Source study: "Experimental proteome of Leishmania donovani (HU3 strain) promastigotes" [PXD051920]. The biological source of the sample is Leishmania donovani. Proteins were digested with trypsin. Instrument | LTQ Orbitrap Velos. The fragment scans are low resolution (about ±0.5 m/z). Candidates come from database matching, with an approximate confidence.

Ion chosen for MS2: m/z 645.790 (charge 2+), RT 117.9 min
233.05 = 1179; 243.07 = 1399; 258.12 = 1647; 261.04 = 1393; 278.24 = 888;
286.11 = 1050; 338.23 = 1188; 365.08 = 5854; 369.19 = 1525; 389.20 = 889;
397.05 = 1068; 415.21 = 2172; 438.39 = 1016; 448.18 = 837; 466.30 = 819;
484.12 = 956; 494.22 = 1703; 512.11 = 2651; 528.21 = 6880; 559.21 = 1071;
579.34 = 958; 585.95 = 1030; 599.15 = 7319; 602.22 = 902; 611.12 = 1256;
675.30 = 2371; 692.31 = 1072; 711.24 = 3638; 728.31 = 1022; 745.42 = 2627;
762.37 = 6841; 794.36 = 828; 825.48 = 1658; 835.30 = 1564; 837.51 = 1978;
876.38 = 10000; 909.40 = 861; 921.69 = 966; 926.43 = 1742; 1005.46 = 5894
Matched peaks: 278.24: y2 +MK, 365.08: y3 +S, 528.21: y4 +Y, 599.15: y5 +A, 762.37: y6 +Y, 876.38: y7 +N, 1005.46: y8 +E, 286.11: b3 +N[Deamidated]GL, 415.21: b4 +E, 692.31: b6 +NY, 926.43: b8 +AY, 675.30: b6-NH3, 909.40: b8-NH3, 258.12: a3, 745.42: b7-H2O or y6-NH3
Best candidate: N[Deamidated]GLENYAYSMK
Confidence: 0.98
Calculated mass: 1289.5598 Da | Explained intensity: 63% | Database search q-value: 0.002 | Precursor neutral mass: 1289.565 Da